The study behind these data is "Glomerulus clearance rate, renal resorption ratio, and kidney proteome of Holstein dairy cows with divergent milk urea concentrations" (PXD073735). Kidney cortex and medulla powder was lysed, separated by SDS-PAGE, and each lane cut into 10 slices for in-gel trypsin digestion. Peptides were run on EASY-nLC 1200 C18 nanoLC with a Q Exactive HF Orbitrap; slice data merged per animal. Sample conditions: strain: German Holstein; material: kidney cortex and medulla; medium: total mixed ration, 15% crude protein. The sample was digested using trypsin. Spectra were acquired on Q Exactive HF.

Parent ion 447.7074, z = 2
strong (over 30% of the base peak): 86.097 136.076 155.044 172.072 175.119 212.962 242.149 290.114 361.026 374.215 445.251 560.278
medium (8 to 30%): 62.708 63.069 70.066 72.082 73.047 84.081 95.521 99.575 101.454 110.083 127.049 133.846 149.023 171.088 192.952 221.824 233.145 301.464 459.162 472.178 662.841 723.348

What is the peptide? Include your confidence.
GNYDAAQR (prob. 99%)

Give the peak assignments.
175.12	y_1
374.22	y_3
445.25	y_4
560.28	y_5
723.35	y_6
172.07	b_2
155.04	b_2-NH3
136.08	immonium Y

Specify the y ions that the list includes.
y1, y3, y4, y5 and y6.

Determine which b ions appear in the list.
b2.

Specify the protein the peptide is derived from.
Serum amyloid A protein (SAA1, P35541), residues 57 to 64; number of other genes with the same peptide: 2.